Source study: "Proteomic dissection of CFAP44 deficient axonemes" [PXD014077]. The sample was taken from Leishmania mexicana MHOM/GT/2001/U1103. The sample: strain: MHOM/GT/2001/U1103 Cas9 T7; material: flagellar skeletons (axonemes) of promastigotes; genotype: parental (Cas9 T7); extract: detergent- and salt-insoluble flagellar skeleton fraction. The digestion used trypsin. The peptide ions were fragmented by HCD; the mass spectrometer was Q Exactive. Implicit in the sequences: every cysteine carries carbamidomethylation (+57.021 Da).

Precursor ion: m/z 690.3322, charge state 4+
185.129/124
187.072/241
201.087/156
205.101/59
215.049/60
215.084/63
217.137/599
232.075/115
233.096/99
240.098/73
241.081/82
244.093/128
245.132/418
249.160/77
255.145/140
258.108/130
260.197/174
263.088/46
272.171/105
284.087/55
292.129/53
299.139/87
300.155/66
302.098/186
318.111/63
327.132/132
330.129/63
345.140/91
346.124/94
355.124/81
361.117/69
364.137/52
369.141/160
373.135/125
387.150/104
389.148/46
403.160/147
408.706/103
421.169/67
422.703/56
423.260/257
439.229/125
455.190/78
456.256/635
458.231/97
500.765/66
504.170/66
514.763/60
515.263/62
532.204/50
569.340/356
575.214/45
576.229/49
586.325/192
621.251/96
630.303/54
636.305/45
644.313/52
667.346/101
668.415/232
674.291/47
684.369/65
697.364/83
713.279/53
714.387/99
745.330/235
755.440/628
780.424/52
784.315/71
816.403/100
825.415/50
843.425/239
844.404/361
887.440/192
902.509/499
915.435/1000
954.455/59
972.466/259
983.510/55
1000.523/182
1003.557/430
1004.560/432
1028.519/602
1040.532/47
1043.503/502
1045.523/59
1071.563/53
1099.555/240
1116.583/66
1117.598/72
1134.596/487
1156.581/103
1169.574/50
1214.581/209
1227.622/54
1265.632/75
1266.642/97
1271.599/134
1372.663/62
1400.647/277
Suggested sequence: ACEIRDVAIADGEMAIAEEQYYIK (0.99)
Molecular formula: C119H188N30O41S2
Theoretical neutral mass: 2757.2990 Da
Error: +0.3 ppm
Backbone bonds with an ion: 20 of 23
Source protein: Paraflagellar rod protein 2C (LMXM_16_1430, E9AQV6)
Location: 283-306
Order not shown by the fragments: A1-C2, I4-R5, I23-K24
Peak identities: 232.075 b_2, 244.093 int. ADG, 260.197 y_2, 284.087 int. DGE-H2O, 300.155 int. IAD, 302.098 int. DGE, 318.111 int. GEM, 330.129 int. AEE, 361.117 b_3, 369.141 int. EEQ-H2O, 373.135 int. ADGE, 387.150 int. EEQ, 389.148 int. GEMA, 403.160 int. EQY-H2O, 421.169 int. EQY, 422.703 b_7++, 423.260 y_3, 455.190 int. QYY, 514.763 b_9++, 515.263 b_9++ M+1, 586.325 y_4, 630.303 b_5, 636.305 b_12++, 714.387 y_5, 745.330 b_6, 816.403 a_7, 825.415 y_6-H2O, 843.425 y_6, 844.404 b_7, 887.440 a_8, 915.435 b_8, 954.455 y_7-H2O, 972.466 y_7, 1000.523 a_9, 1028.519 b_9, 1043.503 y_8, 1071.563 a_10, 1099.555 b_10, 1156.581 y_9, 1214.581 b_11, 1227.622 y_10, 1271.599 b_12, 1400.647 b_13
Probably co-isolated: IMMTFSVIPSPR (2+, m/z 689.86): 245.132 b_2, 272.171 y_2, 456.256 y_4, 569.340 y_5, 755.440 y_7, 902.509 y_8, 1003.557 y_9, 1134.596 y_10, 1265.632 y_11